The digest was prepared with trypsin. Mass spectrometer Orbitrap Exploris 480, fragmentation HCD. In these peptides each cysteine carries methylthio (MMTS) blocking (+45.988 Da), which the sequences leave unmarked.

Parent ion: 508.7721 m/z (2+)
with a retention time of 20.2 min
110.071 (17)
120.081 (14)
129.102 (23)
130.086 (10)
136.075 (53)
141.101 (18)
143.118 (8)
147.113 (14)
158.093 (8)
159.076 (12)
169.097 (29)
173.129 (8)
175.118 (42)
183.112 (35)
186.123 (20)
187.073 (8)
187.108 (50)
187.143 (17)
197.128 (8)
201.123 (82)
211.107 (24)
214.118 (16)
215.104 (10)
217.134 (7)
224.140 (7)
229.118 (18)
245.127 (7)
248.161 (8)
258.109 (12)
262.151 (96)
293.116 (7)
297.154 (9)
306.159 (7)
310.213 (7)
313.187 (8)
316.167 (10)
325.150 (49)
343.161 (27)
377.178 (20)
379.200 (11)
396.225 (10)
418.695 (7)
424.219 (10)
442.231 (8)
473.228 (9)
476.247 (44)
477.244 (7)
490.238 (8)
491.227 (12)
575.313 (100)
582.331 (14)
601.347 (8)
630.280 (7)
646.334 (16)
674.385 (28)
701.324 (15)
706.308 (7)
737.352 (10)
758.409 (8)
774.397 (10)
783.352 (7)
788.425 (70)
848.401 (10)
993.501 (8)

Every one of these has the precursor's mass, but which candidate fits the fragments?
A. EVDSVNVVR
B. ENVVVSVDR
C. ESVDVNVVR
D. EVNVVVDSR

Candidate D: EVNVVVDSR.

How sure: confident, 99%
Annotated peaks:
158.093	y_1-NH3
175.118	y_1
186.123	internal-VN-CO
187.108	internal-VD-CO
201.123	a_2
211.107	b_2-H2O
214.118	internal-VN
215.104	internal-VD
229.118	b_2
245.127	y_2-NH3
262.151	y_2
313.187	internal-VNV
325.150	b_3-H2O
343.161	b_3
377.178	y_3
424.219	b_4-H2O
442.231	b_4
476.247	y_4
575.313	y_5
674.385	y_6
788.425	y_7